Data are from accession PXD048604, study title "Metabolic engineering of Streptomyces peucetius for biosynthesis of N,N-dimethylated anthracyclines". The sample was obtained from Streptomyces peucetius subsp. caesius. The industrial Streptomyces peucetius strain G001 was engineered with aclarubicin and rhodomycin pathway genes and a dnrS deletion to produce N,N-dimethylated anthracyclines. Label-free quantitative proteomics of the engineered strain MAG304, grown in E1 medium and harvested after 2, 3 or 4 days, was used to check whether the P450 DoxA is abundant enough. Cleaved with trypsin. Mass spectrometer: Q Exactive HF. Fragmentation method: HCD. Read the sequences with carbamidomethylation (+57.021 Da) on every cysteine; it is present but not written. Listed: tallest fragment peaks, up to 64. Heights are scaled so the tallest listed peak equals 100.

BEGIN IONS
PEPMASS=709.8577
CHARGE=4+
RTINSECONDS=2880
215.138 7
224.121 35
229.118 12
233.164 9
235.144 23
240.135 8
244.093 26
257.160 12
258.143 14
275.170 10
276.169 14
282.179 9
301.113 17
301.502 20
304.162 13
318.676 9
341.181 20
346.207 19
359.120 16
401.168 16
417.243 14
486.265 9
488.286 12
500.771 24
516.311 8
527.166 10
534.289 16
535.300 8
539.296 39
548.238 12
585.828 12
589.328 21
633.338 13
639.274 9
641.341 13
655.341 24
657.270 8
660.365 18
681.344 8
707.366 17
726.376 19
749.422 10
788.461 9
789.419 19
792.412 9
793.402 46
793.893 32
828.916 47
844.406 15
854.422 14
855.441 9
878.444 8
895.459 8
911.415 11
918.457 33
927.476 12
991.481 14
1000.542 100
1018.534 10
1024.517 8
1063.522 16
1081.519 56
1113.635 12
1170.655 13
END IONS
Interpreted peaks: int. DL at 229.118; int. DQ at 244.093; y2-H2O at 257.160; a3 at 258.143; y2 at 275.170; int. FK at 276.169; int. DQG at 301.113; int. PDK at 341.181; y3 at 346.207; int. DDQ at 359.120; b4 at 401.168; y4 at 417.243; y5 at 488.286; y10²⁺ at 500.771; int. KLEY at 534.289; b5 at 548.238; y12²⁺ at 585.828; y6 at 589.328; y13-NH3²⁺ at 641.341; y7 at 660.365; y14²⁺ at 707.366; y8 at 788.461; b7 at 789.419; y16²⁺ at 793.402; y17²⁺ at 828.916; y18²⁺ at 878.444; b8 at 918.457; y10 at 1000.542; y20²⁺ at 1024.517; b9-H2O at 1063.522; b9 at 1081.519; y11 at 1113.635; y12 at 1170.655
Best match: GDLDFKLEYVAGDDQGLPDKATAAAQK
Est. probability: 0.99
Alternatives: nothing close
Modified residues: none
Calculated monoisotopic mass: 2835.3927 Da
Bonds covered: 18 of 26
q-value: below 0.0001